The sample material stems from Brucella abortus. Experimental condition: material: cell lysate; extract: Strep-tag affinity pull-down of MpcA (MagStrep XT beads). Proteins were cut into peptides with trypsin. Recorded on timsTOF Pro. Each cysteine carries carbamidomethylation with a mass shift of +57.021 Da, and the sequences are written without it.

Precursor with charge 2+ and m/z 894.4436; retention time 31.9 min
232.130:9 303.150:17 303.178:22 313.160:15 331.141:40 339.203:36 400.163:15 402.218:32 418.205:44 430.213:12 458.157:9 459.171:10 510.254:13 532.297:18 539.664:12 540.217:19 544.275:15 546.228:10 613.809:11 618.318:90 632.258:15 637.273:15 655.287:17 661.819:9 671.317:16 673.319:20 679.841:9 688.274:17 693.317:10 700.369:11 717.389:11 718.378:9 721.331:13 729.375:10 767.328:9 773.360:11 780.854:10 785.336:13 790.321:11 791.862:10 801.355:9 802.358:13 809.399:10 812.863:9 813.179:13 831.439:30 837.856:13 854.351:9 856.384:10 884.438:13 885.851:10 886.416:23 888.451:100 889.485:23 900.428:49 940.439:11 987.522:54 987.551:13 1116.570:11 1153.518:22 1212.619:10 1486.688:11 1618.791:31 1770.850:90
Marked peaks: {"303.150": "a3+", "303.178": "y2+", "331.141": "b3+", "402.218": "a4+", "418.205": "y3+", "430.213": "b4+", "613.809": "y11-H2O++", "618.318": "y5+", "655.287": "b6-NH3+", "671.317": "y12-NH3++", "679.841": "y12++", "700.369": "y6-NH3+", "717.389": "y6+", "729.375": "y13++", "773.360": "a7+", "801.355": "b7+", "809.399": "y14++", "831.439": "y7+", "888.451": "y8+", "900.428": "b8+", "987.522": "y9+", "1116.570": "y10+", "1153.518": "b11-NH3+"}
Candidate: GICVNQEVGNVSLDQR, very strong
Elemental formula: C72H122N24O27S
Theoretical neutral mass: 1786.8632 Da
Precursor error: +5.3 ppm
Bond coverage: 11 of 15
Protein match: Sugar ABC transporter, periplasmic sugar-binding protein (BruAb1_1340, Q57CG2)
Species: Brucella abortus
Measured neutral mass: 1786.873 Da
Order not shown by the fragments: G1-I2, N5-Q6, S12-L13, Q15-R16